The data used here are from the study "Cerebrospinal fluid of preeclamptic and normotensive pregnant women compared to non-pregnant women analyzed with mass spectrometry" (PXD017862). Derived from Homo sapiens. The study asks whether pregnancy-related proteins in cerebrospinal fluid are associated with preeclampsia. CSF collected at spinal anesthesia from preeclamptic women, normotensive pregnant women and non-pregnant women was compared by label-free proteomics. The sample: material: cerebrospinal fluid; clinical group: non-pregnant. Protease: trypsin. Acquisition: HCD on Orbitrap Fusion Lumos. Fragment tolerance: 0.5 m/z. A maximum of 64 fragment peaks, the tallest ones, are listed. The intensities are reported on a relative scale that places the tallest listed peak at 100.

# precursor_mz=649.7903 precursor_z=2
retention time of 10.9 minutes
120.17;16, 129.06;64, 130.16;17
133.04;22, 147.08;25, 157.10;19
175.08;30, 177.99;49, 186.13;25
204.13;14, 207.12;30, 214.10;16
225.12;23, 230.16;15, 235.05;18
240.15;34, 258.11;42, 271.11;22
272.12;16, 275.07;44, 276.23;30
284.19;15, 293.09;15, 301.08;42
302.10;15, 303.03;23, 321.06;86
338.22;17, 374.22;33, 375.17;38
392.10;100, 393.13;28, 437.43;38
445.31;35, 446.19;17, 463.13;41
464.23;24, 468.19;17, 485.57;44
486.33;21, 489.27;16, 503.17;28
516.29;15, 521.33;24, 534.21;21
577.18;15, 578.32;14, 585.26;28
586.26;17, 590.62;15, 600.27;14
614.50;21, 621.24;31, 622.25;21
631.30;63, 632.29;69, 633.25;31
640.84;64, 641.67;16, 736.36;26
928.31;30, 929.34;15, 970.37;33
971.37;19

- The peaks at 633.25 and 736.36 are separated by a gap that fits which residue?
  The gap equals 103.11 and corresponds to cysteine (C), which has a residue mass of 103.01.

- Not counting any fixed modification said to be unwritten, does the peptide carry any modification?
  No.

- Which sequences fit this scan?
  EQAPHCICANGR - 99%

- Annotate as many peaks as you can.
  175.08  y1 +R
633.25  y6
736.36  y7 +C
437.43  y8(2+) +H
970.37  y9 +P
485.57  y9(2+)
521.33  y10(2+) +A
585.26  y11(2+) +Q
258.11  b2 +EQ
157.10  y1-18
214.10  y2-18
503.17  y5-17
240.15  b2-18
230.16  a2
301.08  a3
640.84  p-18(2+)
971.37  y9 iso1